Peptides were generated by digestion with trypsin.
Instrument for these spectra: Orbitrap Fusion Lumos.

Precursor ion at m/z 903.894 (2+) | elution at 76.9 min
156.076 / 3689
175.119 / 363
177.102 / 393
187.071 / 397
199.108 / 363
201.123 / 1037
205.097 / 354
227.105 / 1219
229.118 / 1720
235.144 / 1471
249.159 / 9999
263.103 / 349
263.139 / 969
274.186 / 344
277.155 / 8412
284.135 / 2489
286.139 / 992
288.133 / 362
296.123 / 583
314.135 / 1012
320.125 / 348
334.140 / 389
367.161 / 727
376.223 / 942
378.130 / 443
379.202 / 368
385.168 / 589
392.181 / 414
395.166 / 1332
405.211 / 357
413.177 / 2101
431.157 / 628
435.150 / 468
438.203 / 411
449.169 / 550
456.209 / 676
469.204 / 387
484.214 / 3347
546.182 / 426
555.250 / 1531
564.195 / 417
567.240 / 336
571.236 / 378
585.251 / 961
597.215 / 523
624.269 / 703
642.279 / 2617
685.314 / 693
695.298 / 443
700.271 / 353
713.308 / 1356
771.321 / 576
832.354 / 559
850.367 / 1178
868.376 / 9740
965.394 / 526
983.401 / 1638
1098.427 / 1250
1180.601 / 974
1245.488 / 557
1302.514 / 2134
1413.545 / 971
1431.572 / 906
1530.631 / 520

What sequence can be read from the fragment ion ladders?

Precursor at m/z 903.894 and 2+, hence neutral mass 1805.773 Da.

With water plus a proton (19.018) as the starting point, the y ladder from the C-terminus reads:
y1 156.076: +137.058 = H
y(n) 284.135: +128.059 = possibly Q, or A + G (order not shown)
y(n) 413.177: +129.042 = E
y(n) 484.214: +71.037 = A
y(n) 555.250: +71.036 = A
y(n) 642.279: +87.029 = S
y(n) 771.321: +129.042 = E
y(n) 868.376: +97.055 = P
y(n) 983.401: +115.025 = D
y(n) 1098.427: +115.026 = D
y(n) 1245.488: +147.061 = F
y(n) 1302.514: +57.026 = G
y(n) 1431.572: +129.058 = E
y(n) 1530.631: +99.059 = V
From the final y ion to the full peptide (MH+): 276.15 = possibly L/I + Y (order not shown)

Reading from the N-terminal end, the b series starts at a proton (1.007):
b2 277.155: +276.148 = possibly L/I + Y (order not shown)
b3 376.223: +99.068 = V

What the steps support is {276.148}VEGFDDPESAAE{128.059}H; they leave the rest open.

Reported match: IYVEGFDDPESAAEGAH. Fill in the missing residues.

276.148: IY, 276.147 by calculation
128.059: GA, 128.059 by calculation
Total: 1805.774 Da calculated, 1805.773 Da from the precursor.

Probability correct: 0.99
Explained peaks: 156.076 [y1]; 177.102 [internal GF-CO]; 187.071 [internal EG]; 201.123 [internal VE-CO]; 205.097 [internal GF]; 229.118 [internal VE]; 235.144 [internal YV-CO]; 249.159 [a2]; 263.103 [internal FD]; 263.139 [internal YV]; 277.155 [b2]; 284.135 [y3]; 286.139 [internal VEG]; 296.123 [internal PES-H2O]; 314.135 [internal PES]; 320.125 [internal GFD]; 334.140 [internal EGF]; 376.223 [b3]; 378.130 [internal FDD]; 385.168 [internal PESA]; 392.181 [internal YVE]; 395.166 [y4-H2O]; 413.177 [y4]; 435.150 [internal GFDD]; 456.209 [internal PESAA]; 484.214 [y5]; 555.250 [y6]; 585.251 [internal PESAAE]; 624.269 [y7-H2O]; 642.279 [y7]; 771.321 [y8]; 850.367 [y9-H2O]; 868.376 [y9]; 965.394 [y10-H2O]; 983.401 [y10]; 1098.427 [y11]; 1245.488 [y12]; 1302.514 [y13]; 1413.545 [y14-H2O]; 1431.572 [y14]; 1530.631 [y15]